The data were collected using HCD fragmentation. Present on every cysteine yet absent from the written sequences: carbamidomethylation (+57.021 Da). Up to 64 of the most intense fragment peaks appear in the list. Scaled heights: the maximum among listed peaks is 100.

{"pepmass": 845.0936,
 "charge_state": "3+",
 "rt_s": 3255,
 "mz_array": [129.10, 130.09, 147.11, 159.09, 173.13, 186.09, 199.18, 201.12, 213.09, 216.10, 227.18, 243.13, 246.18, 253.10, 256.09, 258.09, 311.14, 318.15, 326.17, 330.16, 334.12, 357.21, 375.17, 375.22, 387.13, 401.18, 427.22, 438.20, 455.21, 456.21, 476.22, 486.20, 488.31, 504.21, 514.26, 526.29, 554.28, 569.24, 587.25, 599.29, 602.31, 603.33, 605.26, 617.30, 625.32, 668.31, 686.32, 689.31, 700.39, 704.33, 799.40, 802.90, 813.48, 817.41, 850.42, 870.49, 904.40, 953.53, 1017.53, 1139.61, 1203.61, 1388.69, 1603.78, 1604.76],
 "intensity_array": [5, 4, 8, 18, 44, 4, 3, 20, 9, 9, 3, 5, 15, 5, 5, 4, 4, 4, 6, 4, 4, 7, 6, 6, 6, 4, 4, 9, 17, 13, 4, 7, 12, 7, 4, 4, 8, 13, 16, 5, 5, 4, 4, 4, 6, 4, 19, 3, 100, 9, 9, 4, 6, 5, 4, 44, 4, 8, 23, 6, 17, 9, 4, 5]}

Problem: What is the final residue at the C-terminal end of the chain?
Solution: K = lysine.

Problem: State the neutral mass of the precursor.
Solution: 2532.259 Da; that is (m/z − 1.00728) times 3.

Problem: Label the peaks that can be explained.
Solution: y1 (147.11) | y2 (246.18) | y3 (375.22) | y4 (488.31) | y6 (700.39) | y8 (870.49) | y10 (1203.61) | y10^2+ (602.31) | y12 (1388.69) | y14 (1603.78) | b2 (201.12) | b3 (330.16) | b6 (605.26) | b7 (704.33) | b8 (817.41) | b10 (1017.53) | y1-H2O (129.10) | y1-NH3 (130.09) | y3-H2O (357.21) | y9-CH4SO (953.53) | y10-CH4SO (1139.61) | y15-NH3^2+ (850.42) | b5-H2O (456.21) | b6-H2O (587.25) | b7-H2O (686.32) | b8-H2O (799.40) | a2 (173.13) | int. QG (186.09) | int. IL-CO (199.18) | int. PD (213.09) | int. SQ (216.10) | int. IL (227.18) | int. IE (243.13) | int. SMV (318.15) | int. LPD (326.17) | int. WM[Oxidation] (334.12) | int. GSMV (375.17) | int. SQGQ (401.18) | int. PDLE (455.21) | int. PDLEV (554.28) | W immonium (159.09)

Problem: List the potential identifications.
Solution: SIEGSMVILSQGQWM[Oxidation]GLPDLEVK, near certain, 99%

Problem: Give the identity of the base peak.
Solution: m/z 700.39 represents y6, namely the last 6 residues (PDLEVK), charge 1+.